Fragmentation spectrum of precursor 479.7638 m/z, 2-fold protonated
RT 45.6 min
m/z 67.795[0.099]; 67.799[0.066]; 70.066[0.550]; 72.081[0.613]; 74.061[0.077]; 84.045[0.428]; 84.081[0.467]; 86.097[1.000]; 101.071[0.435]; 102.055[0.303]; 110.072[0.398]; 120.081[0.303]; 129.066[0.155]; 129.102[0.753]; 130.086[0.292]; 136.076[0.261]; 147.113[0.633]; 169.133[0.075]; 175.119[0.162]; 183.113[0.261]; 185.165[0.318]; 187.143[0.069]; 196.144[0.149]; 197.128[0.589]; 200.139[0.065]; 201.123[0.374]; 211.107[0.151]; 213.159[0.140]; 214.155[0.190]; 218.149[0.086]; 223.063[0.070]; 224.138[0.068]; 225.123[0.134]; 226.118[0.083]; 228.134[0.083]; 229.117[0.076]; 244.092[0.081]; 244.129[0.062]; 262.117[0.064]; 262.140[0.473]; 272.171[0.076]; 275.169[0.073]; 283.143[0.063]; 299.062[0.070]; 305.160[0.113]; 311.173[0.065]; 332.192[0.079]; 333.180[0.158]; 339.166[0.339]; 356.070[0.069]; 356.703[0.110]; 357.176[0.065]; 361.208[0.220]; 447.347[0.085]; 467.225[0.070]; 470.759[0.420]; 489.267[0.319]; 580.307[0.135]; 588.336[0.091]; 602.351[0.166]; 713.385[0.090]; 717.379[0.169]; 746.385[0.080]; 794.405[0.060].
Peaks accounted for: y1 +K = 147.113; y2 +D = 262.140; y3 +A = 333.180; y5 +GV = 489.267; y6 +L = 602.351; b2 +EV = 229.117; b3 +Q = 357.176; y1-H2O = 129.102; y1-NH3 = 130.086; y2-H2O = 244.129; y7-NH3 = 713.385; y7-H2O++ = 356.703; b2-H2O = 211.107; b3-H2O = 339.166; b8-H2O = 794.405; a1 = 102.055; a2 = 201.123; p-H2O++ = 470.759; internal-VQ-CO = 200.139; internal-VQ = 228.134; Imm-V = 72.081; Imm-E-H2O = 84.045; Imm-K-NH3 = 84.081; Imm-L/I = 86.097; Imm-Q = 101.071
Ranking:
1. EVQLGVADK	0.99
Modifications: none
Theoretical neutral mass: 957.5131 Da
Observed mass: 957.513 Da
Order not shown by the fragments: E1-V2, G5-V6

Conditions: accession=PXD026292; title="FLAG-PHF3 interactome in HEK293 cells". This sample is of Homo sapiens origin. The sample: strain: HEK293T; material: cells (anti-FLAG immunoprecipitate); time: 48 h after transfection. Digestion was done with trypsin. The fragmentation method was HCD, and the measurements were made on Q Exactive.